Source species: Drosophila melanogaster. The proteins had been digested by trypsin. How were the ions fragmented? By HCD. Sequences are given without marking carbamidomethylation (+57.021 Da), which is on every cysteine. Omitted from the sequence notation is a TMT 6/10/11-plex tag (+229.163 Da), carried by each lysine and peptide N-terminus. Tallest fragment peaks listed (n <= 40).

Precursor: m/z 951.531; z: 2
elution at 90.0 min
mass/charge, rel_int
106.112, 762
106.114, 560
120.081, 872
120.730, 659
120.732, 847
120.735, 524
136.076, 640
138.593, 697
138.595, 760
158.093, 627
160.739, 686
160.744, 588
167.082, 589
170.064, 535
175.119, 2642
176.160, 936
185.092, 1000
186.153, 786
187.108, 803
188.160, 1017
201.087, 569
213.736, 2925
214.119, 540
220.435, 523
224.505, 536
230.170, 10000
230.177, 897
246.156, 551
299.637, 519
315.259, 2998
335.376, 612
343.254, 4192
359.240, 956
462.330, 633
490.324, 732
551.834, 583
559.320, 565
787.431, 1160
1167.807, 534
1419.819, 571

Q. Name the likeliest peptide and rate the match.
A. LFPSINVDVEAELAR
ID confidence: 0.99

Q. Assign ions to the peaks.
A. 175.119 [y1] | 246.156 [y2] | 359.240 [y3] | 559.320 [y5] | 787.431 [y7] | 343.254 [b1] | 490.324 [b2] | 158.093 [y1-17] | 315.259 [a1] | 462.330 [a2] | 120.081 [immonium F] | 230.170 [tag ion]

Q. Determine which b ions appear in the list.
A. b1 and b2.

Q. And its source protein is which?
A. Adenylosuccinate synthetase (Adss, Q9Y0Y2), residues 196 to 210; number of other genes with the same peptide: 1.